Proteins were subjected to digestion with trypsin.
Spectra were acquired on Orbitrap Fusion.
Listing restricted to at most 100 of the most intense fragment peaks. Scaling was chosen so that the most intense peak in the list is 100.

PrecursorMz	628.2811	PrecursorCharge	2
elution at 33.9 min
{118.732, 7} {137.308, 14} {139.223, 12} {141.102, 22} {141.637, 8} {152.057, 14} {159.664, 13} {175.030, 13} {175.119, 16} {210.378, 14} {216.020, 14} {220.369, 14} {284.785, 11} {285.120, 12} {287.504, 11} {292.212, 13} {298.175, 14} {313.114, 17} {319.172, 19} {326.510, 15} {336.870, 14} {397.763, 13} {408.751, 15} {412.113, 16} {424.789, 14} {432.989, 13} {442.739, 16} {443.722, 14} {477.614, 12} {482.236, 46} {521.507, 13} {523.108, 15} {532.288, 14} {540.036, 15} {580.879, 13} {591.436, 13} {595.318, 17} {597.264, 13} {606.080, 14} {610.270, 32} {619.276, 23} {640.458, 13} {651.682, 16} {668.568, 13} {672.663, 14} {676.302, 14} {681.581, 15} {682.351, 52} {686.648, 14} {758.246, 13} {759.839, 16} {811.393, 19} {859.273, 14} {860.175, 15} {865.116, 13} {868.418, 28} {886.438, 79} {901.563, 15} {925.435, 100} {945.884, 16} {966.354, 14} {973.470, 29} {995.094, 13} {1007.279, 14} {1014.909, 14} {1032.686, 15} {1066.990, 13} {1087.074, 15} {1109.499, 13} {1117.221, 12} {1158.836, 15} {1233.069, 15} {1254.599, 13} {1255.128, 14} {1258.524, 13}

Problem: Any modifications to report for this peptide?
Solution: No modification to report.

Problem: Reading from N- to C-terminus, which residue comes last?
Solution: R = arginine.

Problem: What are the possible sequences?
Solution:
#1 GDGTGGESIYGSR: 0.99

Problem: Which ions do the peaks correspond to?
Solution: 175.119 (y(1)); 313.114 (b(4)-18); 319.172 (y(3)); 482.236 (y(4)); 595.318 (y(5)); 619.276 (precursor-18^2); 682.351 (y(6)); 811.393 (y(7)); 868.418 (y(8)); 925.435 (y(9))

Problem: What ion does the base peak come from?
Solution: m/z 925.435 = y(9); the last 9 residues (GGESIYGSR), charge 1+.

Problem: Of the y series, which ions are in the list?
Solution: y1, y3, y4, y5, y6, y7, y8 and y9.

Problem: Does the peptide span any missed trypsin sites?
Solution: There are none.

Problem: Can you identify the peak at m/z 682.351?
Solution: The signal at m/z 682.351 corresponds to y(6), namely the last 6 residues (SIYGSR), charge 1+.